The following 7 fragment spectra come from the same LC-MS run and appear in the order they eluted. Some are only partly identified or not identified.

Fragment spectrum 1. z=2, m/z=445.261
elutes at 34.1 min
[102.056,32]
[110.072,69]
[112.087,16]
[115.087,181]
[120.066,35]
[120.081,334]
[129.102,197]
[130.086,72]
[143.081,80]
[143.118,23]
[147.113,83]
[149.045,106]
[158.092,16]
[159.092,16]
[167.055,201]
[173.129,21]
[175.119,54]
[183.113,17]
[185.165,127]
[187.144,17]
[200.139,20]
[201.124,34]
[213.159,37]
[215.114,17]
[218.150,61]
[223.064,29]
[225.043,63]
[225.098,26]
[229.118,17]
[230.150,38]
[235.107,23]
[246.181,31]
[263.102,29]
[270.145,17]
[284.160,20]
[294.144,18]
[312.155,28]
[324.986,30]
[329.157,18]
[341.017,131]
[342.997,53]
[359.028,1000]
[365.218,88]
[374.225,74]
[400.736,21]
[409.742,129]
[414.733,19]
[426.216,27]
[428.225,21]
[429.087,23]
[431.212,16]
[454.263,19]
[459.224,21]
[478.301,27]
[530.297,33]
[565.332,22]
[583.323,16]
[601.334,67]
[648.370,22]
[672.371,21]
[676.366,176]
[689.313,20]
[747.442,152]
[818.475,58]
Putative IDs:
* AAVT[Dehydrated]SLFAK (80%)
* AAVTS[Dehydrated]LFAK (5%)
Protein's organism: Bos taurus
Assignments (top candidate):
[102.056,32] = ?
[110.072,69] = ?
[112.087,16] = ?
[115.087,181] = a2
[120.066,35] = ?
[120.081,334] = immonium F
[129.102,197] = y1-H2O
[130.086,72] = y1-NH3
[143.081,80] = b2
[143.118,23] = ?
[147.113,83] = y1
[149.045,106] = ?
[158.092,16] = ?
[159.092,16] = ?
[167.055,201] = ?
[173.129,21] = ?
[175.119,54] = ?
[183.113,17] = ?
[185.165,127] = ?
[187.144,17] = ?
[200.139,20] = y2-H2O
[201.124,34] = y2-NH3
[213.159,37] = ?
[215.114,17] = ?
[218.150,61] = y2
[223.064,29] = ?
[225.043,63] = ?
[225.098,26] = ?
[229.118,17] = ?
[230.150,38] = ?
[235.107,23] = ?
[246.181,31] = ?
[263.102,29] = ?
[270.145,17] = internal-VT[Dehydrated]S
[284.160,20] = internal-T[Dehydrated]SL
[294.144,18] = ?
[312.155,28] = ?
[324.986,30] = ?
[329.157,18] = ?
[341.017,131] = ?
[342.997,53] = ?
[359.028,1000] = ?
[365.218,88] = y3
[374.225,74] = y7++
[400.736,21] = y8-H2O++
[409.742,129] = y8++
[414.733,19] = ?
[426.216,27] = ?
[428.225,21] = ?
[429.087,23] = ?
[431.212,16] = ?
[454.263,19] = ?
[459.224,21] = ?
[478.301,27] = y4
[530.297,33] = ?
[565.332,22] = y5
[583.323,16] = ?
[601.334,67] = ?
[648.370,22] = y6
[672.371,21] = b7
[676.366,176] = ?
[689.313,20] = ?
[747.442,152] = y7
[818.475,58] = y8

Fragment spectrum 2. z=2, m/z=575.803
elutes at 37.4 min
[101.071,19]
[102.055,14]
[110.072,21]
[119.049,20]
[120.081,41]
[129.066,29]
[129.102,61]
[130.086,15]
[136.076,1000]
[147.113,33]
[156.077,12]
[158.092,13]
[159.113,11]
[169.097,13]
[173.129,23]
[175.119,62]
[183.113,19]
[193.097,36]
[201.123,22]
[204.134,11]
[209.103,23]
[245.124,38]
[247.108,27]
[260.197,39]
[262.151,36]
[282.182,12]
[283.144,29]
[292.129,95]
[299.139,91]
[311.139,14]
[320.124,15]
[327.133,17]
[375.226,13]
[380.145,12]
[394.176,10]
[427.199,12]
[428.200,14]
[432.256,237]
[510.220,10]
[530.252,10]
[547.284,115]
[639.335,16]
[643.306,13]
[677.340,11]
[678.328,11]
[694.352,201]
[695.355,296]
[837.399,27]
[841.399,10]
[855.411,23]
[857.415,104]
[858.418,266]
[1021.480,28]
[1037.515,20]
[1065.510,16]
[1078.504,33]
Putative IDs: unassigned

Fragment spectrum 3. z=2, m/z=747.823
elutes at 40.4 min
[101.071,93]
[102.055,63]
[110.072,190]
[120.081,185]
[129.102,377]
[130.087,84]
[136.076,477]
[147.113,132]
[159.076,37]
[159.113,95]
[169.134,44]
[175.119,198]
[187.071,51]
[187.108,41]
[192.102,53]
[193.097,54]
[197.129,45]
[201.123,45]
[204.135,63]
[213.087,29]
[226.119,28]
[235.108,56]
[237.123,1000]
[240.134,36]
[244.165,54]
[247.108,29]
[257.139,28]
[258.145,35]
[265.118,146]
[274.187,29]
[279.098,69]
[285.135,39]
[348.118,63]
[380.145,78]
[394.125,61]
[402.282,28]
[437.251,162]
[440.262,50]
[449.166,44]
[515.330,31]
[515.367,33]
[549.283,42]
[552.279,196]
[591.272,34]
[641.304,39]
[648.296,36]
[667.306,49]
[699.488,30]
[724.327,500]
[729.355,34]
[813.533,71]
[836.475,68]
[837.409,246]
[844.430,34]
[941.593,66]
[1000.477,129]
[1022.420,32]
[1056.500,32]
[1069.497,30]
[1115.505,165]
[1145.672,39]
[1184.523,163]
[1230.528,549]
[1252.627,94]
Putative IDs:
* TYDS[Formyl]YLGDDYVR (90%)
Protein's organism: Bos taurus
Assignments:
[101.071,93] = ?
[102.055,63] = ?
[110.072,190] = ?
[120.081,185] = ?
[129.102,377] = ?
[130.087,84] = ?
[136.076,477] = immonium Y
[147.113,132] = ?
[159.076,37] = ?
[159.113,95] = ?
[169.134,44] = ?
[175.119,198] = y1
[187.071,51] = ?
[187.108,41] = ?
[192.102,53] = ?
[193.097,54] = ?
[197.129,45] = ?
[201.123,45] = ?
[204.135,63] = ?
[213.087,29] = ?
[226.119,28] = ?
[235.108,56] = ?
[237.123,1000] = a2
[240.134,36] = ?
[244.165,54] = ?
[247.108,29] = b2-H2O
[257.139,28] = ?
[258.145,35] = ?
[265.118,146] = b2
[274.187,29] = y2
[279.098,69] = internal-YD
[285.135,39] = ?
[348.118,63] = ?
[380.145,78] = b3
[394.125,61] = internal-YDS[Formyl]
[402.282,28] = ?
[437.251,162] = y3
[440.262,50] = ?
[449.166,44] = ?
[515.330,31] = ?
[515.367,33] = ?
[549.283,42] = ?
[552.279,196] = y4
[591.272,34] = ?
[641.304,39] = ?
[648.296,36] = ?
[667.306,49] = y5
[699.488,30] = ?
[724.327,500] = y6
[729.355,34] = ?
[813.533,71] = ?
[836.475,68] = ?
[837.409,246] = y7
[844.430,34] = ?
[941.593,66] = ?
[1000.477,129] = y8
[1022.420,32] = ?
[1056.500,32] = ?
[1069.497,30] = ?
[1115.505,165] = y9
[1145.672,39] = ?
[1184.523,163] = ?
[1230.528,549] = y10
[1252.627,94] = ?

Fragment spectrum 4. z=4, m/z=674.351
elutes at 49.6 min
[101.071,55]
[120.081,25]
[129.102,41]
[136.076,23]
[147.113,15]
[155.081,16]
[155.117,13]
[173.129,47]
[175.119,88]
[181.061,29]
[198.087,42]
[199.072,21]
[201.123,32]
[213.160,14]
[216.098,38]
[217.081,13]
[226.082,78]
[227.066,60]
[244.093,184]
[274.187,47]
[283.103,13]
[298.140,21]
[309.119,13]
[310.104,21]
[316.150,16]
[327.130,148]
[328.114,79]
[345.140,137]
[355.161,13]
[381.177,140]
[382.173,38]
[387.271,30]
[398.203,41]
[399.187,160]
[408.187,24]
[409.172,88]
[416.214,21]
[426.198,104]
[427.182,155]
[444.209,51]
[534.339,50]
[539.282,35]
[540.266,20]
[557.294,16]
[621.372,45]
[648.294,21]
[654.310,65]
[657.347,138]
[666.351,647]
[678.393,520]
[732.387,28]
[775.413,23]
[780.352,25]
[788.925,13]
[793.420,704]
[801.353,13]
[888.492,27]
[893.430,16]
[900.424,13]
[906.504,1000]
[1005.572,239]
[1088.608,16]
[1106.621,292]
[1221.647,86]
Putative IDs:
* AVEHLDDLPGALSELSDLHAHK[Carboxymethyl]LR (35%)
* other (65%)
Assignments:
[101.071,55] = ?
[120.081,25] = ?
[129.102,41] = ?
[136.076,23] = ?
[147.113,15] = ?
[155.081,16] = ?
[155.117,13] = ?
[173.129,47] = ?
[175.119,88] = y1
[181.061,29] = ?
[198.087,42] = ?
[199.072,21] = ?
[201.123,32] = ?
[213.160,14] = ?
[216.098,38] = ?
[217.081,13] = ?
[226.082,78] = ?
[227.066,60] = ?
[244.093,184] = ?
[274.187,47] = ?
[283.103,13] = ?
[298.140,21] = ?
[309.119,13] = ?
[310.104,21] = ?
[316.150,16] = ?
[327.130,148] = ?
[328.114,79] = ?
[345.140,137] = ?
[355.161,13] = ?
[381.177,140] = ?
[382.173,38] = ?
[387.271,30] = ?
[398.203,41] = ?
[399.187,160] = ?
[408.187,24] = ?
[409.172,88] = ?
[416.214,21] = ?
[426.198,104] = ?
[427.182,155] = ?
[444.209,51] = ?
[534.339,50] = ?
[539.282,35] = ?
[540.266,20] = ?
[557.294,16] = ?
[621.372,45] = ?
[648.294,21] = ?
[654.310,65] = ?
[657.347,138] = ?
[666.351,647] = ?
[678.393,520] = ?
[732.387,28] = y12++
[775.413,23] = ?
[780.352,25] = b7
[788.925,13] = y13++
[793.420,704] = ?
[801.353,13] = ?
[888.492,27] = ?
[893.430,16] = b8
[900.424,13] = ?
[906.504,1000] = ?
[1005.572,239] = ?
[1088.608,16] = ?
[1106.621,292] = ?
[1221.647,86] = ?

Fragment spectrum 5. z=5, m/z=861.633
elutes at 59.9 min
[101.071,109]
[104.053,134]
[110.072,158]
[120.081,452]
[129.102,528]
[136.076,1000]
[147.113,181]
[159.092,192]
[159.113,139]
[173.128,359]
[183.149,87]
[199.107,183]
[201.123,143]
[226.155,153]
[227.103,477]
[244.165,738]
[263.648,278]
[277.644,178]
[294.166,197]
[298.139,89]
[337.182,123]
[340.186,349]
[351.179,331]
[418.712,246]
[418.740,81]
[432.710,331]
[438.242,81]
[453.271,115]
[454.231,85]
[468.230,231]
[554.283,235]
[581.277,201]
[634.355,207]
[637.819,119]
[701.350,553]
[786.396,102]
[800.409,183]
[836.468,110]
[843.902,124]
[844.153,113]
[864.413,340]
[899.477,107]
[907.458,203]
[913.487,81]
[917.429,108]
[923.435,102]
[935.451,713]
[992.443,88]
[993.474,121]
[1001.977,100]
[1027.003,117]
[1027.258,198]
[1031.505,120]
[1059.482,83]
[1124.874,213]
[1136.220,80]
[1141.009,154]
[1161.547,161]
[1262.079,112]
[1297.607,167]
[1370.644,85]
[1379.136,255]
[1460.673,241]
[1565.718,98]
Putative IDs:
* TVGGKEDVIWELLNHAQEHFGK[Carboxymethyl]DKPDNFQLFQSPHGK (15%)
* TVGGKEDVIWELLNHAQEHFGKDK[Carboxymethyl]PDNFQLFQSPHGK (15%)
* other (70%)
Assignments (top candidate):
[101.071,109] = immonium Q
[104.053,134] = ?
[110.072,158] = immonium H
[120.081,452] = immonium F
[129.102,528] = y1-H2O
[136.076,1000] = ?
[147.113,181] = y1
[159.092,192] = immonium W
[159.113,139] = ?
[173.128,359] = a2
[183.149,87] = ?
[199.107,183] = ?
[201.123,143] = b2
[226.155,153] = ?
[227.103,477] = ?
[244.165,738] = ?
[263.648,278] = ?
[277.644,178] = ?
[294.166,197] = ?
[298.139,89] = ?
[337.182,123] = ?
[340.186,349] = ?
[351.179,331] = ?
[418.712,246] = ?
[418.740,81] = ?
[432.710,331] = ?
[438.242,81] = y4
[453.271,115] = ?
[454.231,85] = ?
[468.230,231] = ?
[554.283,235] = b6-H2O
[581.277,201] = ?
[634.355,207] = ?
[637.819,119] = ?
[701.350,553] = ?
[786.396,102] = b8
[800.409,183] = y7
[836.468,110] = ?
[843.902,124] = ?
[844.153,113] = ?
[864.413,340] = ?
[899.477,107] = b9
[907.458,203] = ?
[913.487,81] = y8
[917.429,108] = y23+++
[923.435,102] = ?
[935.451,713] = ?
[992.443,88] = ?
[993.474,121] = ?
[1001.977,100] = ?
[1027.003,117] = ?
[1027.258,198] = ?
[1031.505,120] = ?
[1059.482,83] = ?
[1124.874,213] = ?
[1136.220,80] = ?
[1141.009,154] = ?
[1161.547,161] = ?
[1262.079,112] = ?
[1297.607,167] = ?
[1370.644,85] = ?
[1379.136,255] = ?
[1460.673,241] = ?
[1565.718,98] = ?

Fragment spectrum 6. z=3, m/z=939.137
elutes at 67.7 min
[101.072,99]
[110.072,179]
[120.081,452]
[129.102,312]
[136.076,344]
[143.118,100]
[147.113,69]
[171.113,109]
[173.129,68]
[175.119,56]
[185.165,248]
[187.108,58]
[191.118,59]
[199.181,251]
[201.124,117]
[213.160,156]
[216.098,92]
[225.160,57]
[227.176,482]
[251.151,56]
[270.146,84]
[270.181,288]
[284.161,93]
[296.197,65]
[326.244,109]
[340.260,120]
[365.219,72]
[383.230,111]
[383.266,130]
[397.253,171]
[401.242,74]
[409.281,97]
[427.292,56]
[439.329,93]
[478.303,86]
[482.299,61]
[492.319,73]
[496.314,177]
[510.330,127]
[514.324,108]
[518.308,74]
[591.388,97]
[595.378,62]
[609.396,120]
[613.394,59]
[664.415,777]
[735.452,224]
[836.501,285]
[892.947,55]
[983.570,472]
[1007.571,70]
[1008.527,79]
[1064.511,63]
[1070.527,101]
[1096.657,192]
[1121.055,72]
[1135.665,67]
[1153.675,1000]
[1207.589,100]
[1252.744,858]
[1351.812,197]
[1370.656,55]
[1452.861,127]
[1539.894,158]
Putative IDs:
* LVDTFLEDVK[Carboxymethyl]NLYHSEAFSINFR (30%)
* other (70%)
Assignments:
[101.072,99] = ?
[110.072,179] = immonium H
[120.081,452] = immonium F
[129.102,312] = ?
[136.076,344] = immonium Y
[143.118,100] = ?
[147.113,69] = ?
[171.113,109] = ?
[173.129,68] = ?
[175.119,56] = y1
[185.165,248] = a2
[187.108,58] = ?
[191.118,59] = ?
[199.181,251] = ?
[201.124,117] = ?
[213.160,156] = b2
[216.098,92] = ?
[225.160,57] = ?
[227.176,482] = ?
[251.151,56] = ?
[270.146,84] = ?
[270.181,288] = ?
[284.161,93] = ?
[296.197,65] = ?
[326.244,109] = ?
[340.260,120] = ?
[365.219,72] = ?
[383.230,111] = ?
[383.266,130] = ?
[397.253,171] = ?
[401.242,74] = ?
[409.281,97] = ?
[427.292,56] = ?
[439.329,93] = ?
[478.303,86] = ?
[482.299,61] = ?
[492.319,73] = ?
[496.314,177] = ?
[510.330,127] = ?
[514.324,108] = ?
[518.308,74] = ?
[591.388,97] = ?
[595.378,62] = ?
[609.396,120] = ?
[613.394,59] = ?
[664.415,777] = ?
[735.452,224] = ?
[836.501,285] = ?
[892.947,55] = ?
[983.570,472] = ?
[1007.571,70] = ?
[1008.527,79] = ?
[1064.511,63] = ?
[1070.527,101] = y9
[1096.657,192] = ?
[1121.055,72] = ?
[1135.665,67] = ?
[1153.675,1000] = ?
[1207.589,100] = y10
[1252.744,858] = ?
[1351.812,197] = ?
[1370.656,55] = y11
[1452.861,127] = ?
[1539.894,158] = ?

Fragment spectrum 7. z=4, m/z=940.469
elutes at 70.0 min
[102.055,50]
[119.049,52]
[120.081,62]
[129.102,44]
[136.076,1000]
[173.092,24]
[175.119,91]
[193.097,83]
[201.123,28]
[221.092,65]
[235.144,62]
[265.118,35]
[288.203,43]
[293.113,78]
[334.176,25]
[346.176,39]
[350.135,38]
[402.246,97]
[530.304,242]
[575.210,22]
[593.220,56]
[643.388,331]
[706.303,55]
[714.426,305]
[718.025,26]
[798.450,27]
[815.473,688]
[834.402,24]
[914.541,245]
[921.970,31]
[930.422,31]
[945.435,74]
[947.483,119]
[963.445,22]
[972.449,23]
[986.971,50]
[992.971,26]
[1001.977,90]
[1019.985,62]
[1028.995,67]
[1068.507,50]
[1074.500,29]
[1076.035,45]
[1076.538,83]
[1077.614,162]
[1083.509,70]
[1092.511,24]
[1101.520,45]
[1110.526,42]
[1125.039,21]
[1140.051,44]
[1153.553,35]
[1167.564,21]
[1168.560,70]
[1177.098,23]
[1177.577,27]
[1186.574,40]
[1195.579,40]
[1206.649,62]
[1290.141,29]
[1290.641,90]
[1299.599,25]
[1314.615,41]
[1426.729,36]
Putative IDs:
* DSADGFLKIPSK[Hex]MDFELYLGYEYVTALQNLR (75%)
* other (25%)
Assignments:
[102.055,50] = immonium E
[119.049,52] = ?
[120.081,62] = immonium F
[129.102,44] = ?
[136.076,1000] = immonium Y
[173.092,24] = internal-TA
[175.119,91] = y1
[193.097,83] = internal-GY-CO
[201.123,28] = internal-VT
[221.092,65] = internal-GY
[235.144,62] = ?
[265.118,35] = internal-YE-CO
[288.203,43] = y2
[293.113,78] = internal-YE
[334.176,25] = internal-YLG
[346.176,39] = ?
[350.135,38] = internal-GYE
[402.246,97] = y3
[530.304,242] = y4
[575.210,22] = b6-H2O
[593.220,56] = b6
[643.388,331] = y5
[706.303,55] = b7
[714.426,305] = y6
[718.025,26] = ?
[798.450,27] = y7-NH3
[815.473,688] = y7
[834.402,24] = b8
[914.541,245] = y8
[921.970,31] = ?
[930.422,31] = ?
[945.435,74] = ?
[947.483,119] = b9
[963.445,22] = b16-H2O++
[972.449,23] = b16++
[986.971,50] = ?
[992.971,26] = ?
[1001.977,90] = ?
[1019.985,62] = b17-H2O++
[1028.995,67] = b17++
[1068.507,50] = ?
[1074.500,29] = ?
[1076.035,45] = ?
[1076.538,83] = ?
[1077.614,162] = y9
[1083.509,70] = ?
[1092.511,24] = ?
[1101.520,45] = b18-H2O++
[1110.526,42] = b18++
[1125.039,21] = ?
[1140.051,44] = ?
[1153.553,35] = ?
[1167.564,21] = ?
[1168.560,70] = ?
[1177.098,23] = ?
[1177.577,27] = ?
[1186.574,40] = b20-H2O++
[1195.579,40] = b20++
[1206.649,62] = y10
[1290.141,29] = ?
[1290.641,90] = ?
[1299.599,25] = ?
[1314.615,41] = ?
[1426.729,36] = y12

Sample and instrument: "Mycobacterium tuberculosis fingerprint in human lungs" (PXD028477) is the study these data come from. The study covers Homo sapiens and Mycobacterium tuberculosis H37Rv. EBC lyophilised; 35 µg protein in 5% SDS, TCEP/chloroacetamide, S-Trap trypsin digestion; nanoLC C18 50 cm, 60 min gradient, Q Exactive HF-X DDA top12 HCD; Mascot search against human and M. tuberculosis H37Rv. Recorded for this sample: material: exhaled breath condensate; extract: total protein, trypsin digest. The enzyme used for digestion was trypsin. Analysis was carried out on Q Exactive HF-X.